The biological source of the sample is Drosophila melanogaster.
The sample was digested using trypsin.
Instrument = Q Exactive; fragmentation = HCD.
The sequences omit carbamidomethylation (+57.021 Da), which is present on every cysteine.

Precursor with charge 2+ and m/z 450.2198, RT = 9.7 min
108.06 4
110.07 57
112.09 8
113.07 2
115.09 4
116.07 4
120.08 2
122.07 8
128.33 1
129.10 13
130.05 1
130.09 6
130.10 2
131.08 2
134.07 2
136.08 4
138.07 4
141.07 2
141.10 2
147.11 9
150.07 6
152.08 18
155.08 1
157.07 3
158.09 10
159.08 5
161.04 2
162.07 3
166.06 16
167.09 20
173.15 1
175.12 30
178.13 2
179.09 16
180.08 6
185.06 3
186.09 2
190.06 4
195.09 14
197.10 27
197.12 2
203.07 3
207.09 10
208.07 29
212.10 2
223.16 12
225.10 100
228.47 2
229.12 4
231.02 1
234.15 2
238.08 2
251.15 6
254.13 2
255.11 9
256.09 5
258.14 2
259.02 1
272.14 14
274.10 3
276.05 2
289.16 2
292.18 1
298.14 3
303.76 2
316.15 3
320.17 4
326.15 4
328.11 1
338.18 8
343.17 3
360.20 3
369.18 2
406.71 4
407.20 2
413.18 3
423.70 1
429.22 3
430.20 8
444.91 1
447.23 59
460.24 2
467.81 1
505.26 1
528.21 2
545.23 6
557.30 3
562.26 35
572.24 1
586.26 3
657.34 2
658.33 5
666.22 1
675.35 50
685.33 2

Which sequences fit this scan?
SHLDSANR
Certainty: 0.99

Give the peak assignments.
110.07 [imm. H], 112.09 [imm. R-NH3], 131.08 [internal-SA-CO], 141.07 [internal-SA-H2O], 158.09 [y1-NH3], 159.08 [internal-SA], 175.12 [y1], 185.06 [internal-DS-H2O], 186.09 [internal-AN], 197.10 [a2], 203.07 [internal-DS], 207.09 [b2-H2O], 223.16 [internal-HL-CO], 225.10 [b2], 229.12 [internal-LD], 251.15 [internal-HL], 256.09 [internal-DSA-H2O], 272.14 [y2-NH3], 274.10 [internal-DSA], 289.16 [y2], 298.14 [internal-LDS-H2O], 316.15 [internal-LDS], 320.17 [b3-H2O], 338.18 [b3], 343.17 [y3-NH3], 360.20 [y3], 406.71 [y7++], 429.22 [y4-H2O], 430.20 [y4-NH3], 447.23 [y4], 545.23 [y5-NH3], 562.26 [y5], 657.34 [y6-H2O], 675.35 [y6]

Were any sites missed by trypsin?
None were missed.